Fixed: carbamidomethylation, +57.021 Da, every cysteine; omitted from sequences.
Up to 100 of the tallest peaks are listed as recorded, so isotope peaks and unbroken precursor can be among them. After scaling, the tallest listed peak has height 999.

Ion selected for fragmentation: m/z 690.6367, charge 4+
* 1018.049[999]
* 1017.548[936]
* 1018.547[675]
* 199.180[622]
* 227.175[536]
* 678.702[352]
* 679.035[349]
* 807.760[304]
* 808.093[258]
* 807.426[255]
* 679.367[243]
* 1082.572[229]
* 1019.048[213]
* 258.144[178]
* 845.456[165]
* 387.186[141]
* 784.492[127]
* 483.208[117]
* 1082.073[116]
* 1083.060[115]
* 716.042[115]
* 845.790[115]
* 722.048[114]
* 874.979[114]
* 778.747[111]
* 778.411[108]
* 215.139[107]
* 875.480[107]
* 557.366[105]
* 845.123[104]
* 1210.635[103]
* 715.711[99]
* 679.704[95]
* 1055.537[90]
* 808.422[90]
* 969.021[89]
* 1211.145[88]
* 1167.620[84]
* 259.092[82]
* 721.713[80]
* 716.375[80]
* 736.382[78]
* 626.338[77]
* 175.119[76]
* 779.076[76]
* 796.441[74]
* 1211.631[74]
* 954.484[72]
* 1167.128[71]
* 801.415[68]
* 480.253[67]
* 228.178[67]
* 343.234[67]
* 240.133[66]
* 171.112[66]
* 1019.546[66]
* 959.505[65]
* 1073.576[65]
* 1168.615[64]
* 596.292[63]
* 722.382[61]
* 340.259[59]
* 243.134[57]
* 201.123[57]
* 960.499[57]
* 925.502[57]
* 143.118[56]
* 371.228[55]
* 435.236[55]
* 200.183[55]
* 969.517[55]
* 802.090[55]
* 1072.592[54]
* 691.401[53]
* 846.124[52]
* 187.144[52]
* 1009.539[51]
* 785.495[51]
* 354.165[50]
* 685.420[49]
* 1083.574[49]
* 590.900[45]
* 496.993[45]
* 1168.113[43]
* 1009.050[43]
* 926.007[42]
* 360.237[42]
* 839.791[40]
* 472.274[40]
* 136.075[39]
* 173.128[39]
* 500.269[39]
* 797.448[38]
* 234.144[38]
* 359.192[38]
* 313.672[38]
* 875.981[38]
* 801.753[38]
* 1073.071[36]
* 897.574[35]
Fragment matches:
  175.12 y(1)
  360.24 y(3)
  626.34 y(5)
  313.67 y(5)^2+
  796.44 y(7)
  959.51 y(8)
  480.25 y(8)^2+
  1072.59 y(9)
  874.98 y(14)^2+
  925.50 y(15)^2+
  969.02 y(16)^2+
  1017.55 y(17)^2+
  678.70 y(17)^3+
  1082.07 y(18)^2+
  721.71 y(18)^3+
  1167.13 y(20)^2+
  778.41 y(20)^3+
  1210.64 y(21)^2+
  807.43 y(21)^3+
  845.12 y(22)^3+
  227.18 b(2)
  340.26 b(3)
  1073.07 y(18)-18^2+
  199.18 a(2)
  143.12 int GL-28
  171.11 int GL
  173.13 int IS-28
  201.12 int IS
  215.14 int LE-28
  240.13 int ISG-18
  243.13 int LE
  258.14 int ISG
  371.23 int LISG
  387.19 int SGLE
  136.08 imm. Y
  200.18 a(2) 13C
  228.18 b(2) 13C
  679.04 y(17)^3+ 13C
  679.37 y(17)^3+ 13C2
  679.70 y(17)^3+ 13C3
  722.05 y(18)^3+ 13C
  722.38 y(18)^3+ 13C2
  778.75 y(20)^3+ 13C
  779.08 y(20)^3+ 13C2
  797.45 y(7) 13C
  807.76 y(21)^3+ 13C
  808.09 y(21)^3+ 13C2
  808.42 y(21)^3+ 13C3
  845.46 y(22)^3+ 13C
  845.79 y(22)^3+ 13C2
  846.12 y(22)^3+ 13C3
  875.48 y(14)^2+ 13C
  875.98 y(14)^2+ 13C2
  926.01 y(15)^2+ 13C
  960.50 y(8) 13C
  969.52 y(16)^2+ 13C
  1018.05 y(17)^2+ 13C
  1018.55 y(17)^2+ 13C2
  1019.05 y(17)^2+ 13C3
  1073.58 y(18)-18^2+ 13C
  1082.57 y(18)^2+ 13C
  1167.62 y(20)^2+ 13C
  1168.11 y(20)^2+ 13C2
  1168.62 y(20)^2+ 13C3
  1211.15 y(21)^2+ 13C
Peptide: ILISGLEPSTPYRFLLYGLHEGKR
P(correct): 99%
Modifications: none
Elemental formula: C129H203N33O34
Theoretical neutral mass: 2758.5170 Da
Share of listed intensity explained: 81%
Cleavages seen: 14 of 23
Observed mass: 2758.518 Da
Order not shown by the fragments: G5-L6, P11-L15, G18-L19, H20-E21, G22-K23

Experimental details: The biological source of the sample is Homo sapiens. The digest was prepared with trypsin. Precursors were fragmented using HCD.